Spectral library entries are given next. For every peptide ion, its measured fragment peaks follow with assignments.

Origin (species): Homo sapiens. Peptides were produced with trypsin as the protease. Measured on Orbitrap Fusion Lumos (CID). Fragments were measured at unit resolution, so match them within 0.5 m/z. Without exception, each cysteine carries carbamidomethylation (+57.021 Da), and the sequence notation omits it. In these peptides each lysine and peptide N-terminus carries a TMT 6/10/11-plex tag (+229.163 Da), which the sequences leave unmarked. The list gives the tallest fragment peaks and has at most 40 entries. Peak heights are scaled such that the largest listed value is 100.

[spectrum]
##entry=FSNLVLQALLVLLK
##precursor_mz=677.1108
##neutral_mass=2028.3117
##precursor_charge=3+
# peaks
mz=230.2 | intensity=2
mz=313.3 | intensity=1
mz=333.2 | intensity=2
mz=375.3 | intensity=1
mz=376.3 | intensity=48 | assignment=y(1)+
mz=377.3 | intensity=8
mz=471.4 | intensity=4 | assignment=y(2)-H2O+
mz=472.4 | intensity=1 | assignment=y(2)-H2O+ 13C
mz=489.4 | intensity=33 | assignment=y(2)+
mz=490.4 | intensity=8 | assignment=y(2)+ 13C
mz=552.1 | intensity=9 | assignment=b(8)++
mz=583.3 | intensity=3
mz=584.5 | intensity=2
mz=585.4 | intensity=1
mz=592.3 | intensity=1
mz=602.5 | intensity=10 | assignment=y(3)+
mz=603.5 | intensity=5 | assignment=y(3)+ 13C
mz=608.7 | intensity=15 | assignment=b(9)++
mz=612.5 | intensity=3
mz=620.8 | intensity=1
mz=627.9 | intensity=5
mz=649.3 | intensity=1
mz=657.5 | intensity=1
mz=659.4 | intensity=3
mz=660.4 | intensity=2
mz=664.9 | intensity=13 | assignment=b(10)++
mz=665.5 | intensity=16
mz=668.3 | intensity=1
mz=668.9 | intensity=3
mz=701.6 | intensity=6 | assignment=y(4)+
mz=702.7 | intensity=2 | assignment=y(4)+ 13C
mz=714.9 | intensity=84 | assignment=b(11)++
mz=770.4 | intensity=2
mz=771.3 | intensity=100 | assignment=b(12)++
mz=772.1 | intensity=17
mz=814.7 | intensity=2 | assignment=y(5)+
mz=826.4 | intensity=3
mz=827.5 | intensity=30 | assignment=b(13)++ or y(13)++
mz=828.1 | intensity=85
mz=829.5 | intensity=1
Assignment confidence: 99%